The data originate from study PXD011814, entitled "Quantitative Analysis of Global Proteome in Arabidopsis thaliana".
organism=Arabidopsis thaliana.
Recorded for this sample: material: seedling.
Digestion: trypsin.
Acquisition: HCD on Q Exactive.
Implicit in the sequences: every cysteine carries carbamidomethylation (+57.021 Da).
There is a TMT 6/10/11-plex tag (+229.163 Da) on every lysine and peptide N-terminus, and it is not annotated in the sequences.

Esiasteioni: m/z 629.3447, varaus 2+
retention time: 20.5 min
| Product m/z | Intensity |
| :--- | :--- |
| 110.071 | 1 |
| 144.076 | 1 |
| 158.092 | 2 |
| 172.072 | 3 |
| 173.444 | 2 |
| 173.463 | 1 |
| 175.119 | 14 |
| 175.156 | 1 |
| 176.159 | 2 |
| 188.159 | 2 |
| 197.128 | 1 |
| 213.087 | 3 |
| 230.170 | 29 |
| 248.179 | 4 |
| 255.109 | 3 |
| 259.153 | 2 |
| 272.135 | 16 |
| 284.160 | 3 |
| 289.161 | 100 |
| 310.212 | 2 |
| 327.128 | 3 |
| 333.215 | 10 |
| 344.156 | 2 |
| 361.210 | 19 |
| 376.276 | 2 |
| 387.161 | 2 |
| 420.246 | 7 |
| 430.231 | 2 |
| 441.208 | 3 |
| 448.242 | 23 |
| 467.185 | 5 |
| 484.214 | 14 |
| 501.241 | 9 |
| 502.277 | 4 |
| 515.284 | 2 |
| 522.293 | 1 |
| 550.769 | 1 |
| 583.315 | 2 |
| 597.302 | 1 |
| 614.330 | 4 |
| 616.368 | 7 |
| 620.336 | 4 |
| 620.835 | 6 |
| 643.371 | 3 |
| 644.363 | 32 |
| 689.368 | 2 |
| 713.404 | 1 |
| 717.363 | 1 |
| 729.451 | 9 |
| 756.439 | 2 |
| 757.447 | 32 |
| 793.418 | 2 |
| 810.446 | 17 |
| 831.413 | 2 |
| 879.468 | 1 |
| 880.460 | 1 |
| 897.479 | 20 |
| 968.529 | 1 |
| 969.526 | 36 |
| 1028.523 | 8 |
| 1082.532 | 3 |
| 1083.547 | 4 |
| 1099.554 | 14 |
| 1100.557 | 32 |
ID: MSPVLPDNR - 99%
Modifications: only the fixed ones
Molecular formula: C51[13C]4H93N14[15N]O16S
Monoisotopic mass: 1256.6750 Da
Precursor mass error: -0.1 ppm
Bonds covered: 6 of 8
Neutral mass: 1256.675 Da
Annotation:
175.119	y1
289.161	y2
501.241	y4
614.330	y5
810.446	y7
897.479	y8
361.210	b1
448.242	b2
644.363	b4
757.447	b5
969.526	b7
158.092	y1-NH3
272.135	y2-NH3
387.161	y3-NH3
484.214	y4-NH3
597.302	y5-NH3
793.418	y7-NH3
879.468	y8-H2O
430.231	b2-H2O
333.215	a1
420.246	a2
616.368	a4
729.451	a5
620.336	p-H2O^2
620.835	p-NH3^2
197.128	int(PV)
213.087	int(PD)
284.160	int(SPV)
310.212	int(PVL)
327.128	int(PDN)
522.293	int(PVLPD)
230.170	tag ion